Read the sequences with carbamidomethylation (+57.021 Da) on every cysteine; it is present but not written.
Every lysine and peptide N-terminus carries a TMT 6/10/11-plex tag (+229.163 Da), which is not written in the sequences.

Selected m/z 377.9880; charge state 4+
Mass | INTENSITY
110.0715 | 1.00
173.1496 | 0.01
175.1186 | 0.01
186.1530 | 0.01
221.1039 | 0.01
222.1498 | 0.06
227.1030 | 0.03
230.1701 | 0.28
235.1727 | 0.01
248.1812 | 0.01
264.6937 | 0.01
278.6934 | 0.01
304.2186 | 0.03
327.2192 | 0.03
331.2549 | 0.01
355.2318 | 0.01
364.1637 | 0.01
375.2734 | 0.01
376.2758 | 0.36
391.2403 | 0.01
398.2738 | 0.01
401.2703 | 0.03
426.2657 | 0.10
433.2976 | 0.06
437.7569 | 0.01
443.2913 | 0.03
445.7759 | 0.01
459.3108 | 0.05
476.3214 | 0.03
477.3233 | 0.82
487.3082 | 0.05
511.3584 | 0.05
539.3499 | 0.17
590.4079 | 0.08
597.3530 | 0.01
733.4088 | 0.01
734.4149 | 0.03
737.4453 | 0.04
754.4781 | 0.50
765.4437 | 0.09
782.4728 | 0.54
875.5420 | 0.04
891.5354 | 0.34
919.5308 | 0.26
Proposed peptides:
1. GRLPEHITK (high, 99%)
Formula: C62[13C]8H119N17[15N]2O17
Error: -0.8 ppm
Source protein: Serine/threonine-protein kinase D1 (PRKD1, Q15139)
Protein's organism: Homo sapiens
Observed mass: 1507.923 Da
Fragment ions: imm H 110.0715 | b2++ 222.1498 | internal-PE 227.1030 | intact tag 230.1701 | b3++ 278.6934 | b4++ 327.2192 | y4-H2O++ 355.2318 | internal-PEH 364.1637 | y1 376.2758 | b2-NH3 426.2657 | b2 443.2913 | y2-H2O 459.3108 | y2 477.3233 | b3-NH3 539.3499 | y3 590.4079 | a5 754.4781 | b5-NH3 765.4437 | b5 782.4728 | a6 891.5354 | b6 919.5308

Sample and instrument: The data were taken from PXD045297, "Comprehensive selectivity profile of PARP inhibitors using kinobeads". organism=Homo sapiens. Sample details: material: lysate mix of HEK293, K-562, HepG2 cells and placenta; method: kinobeads pull-down, TMT labelled. The proteins underwent trypsin digestion.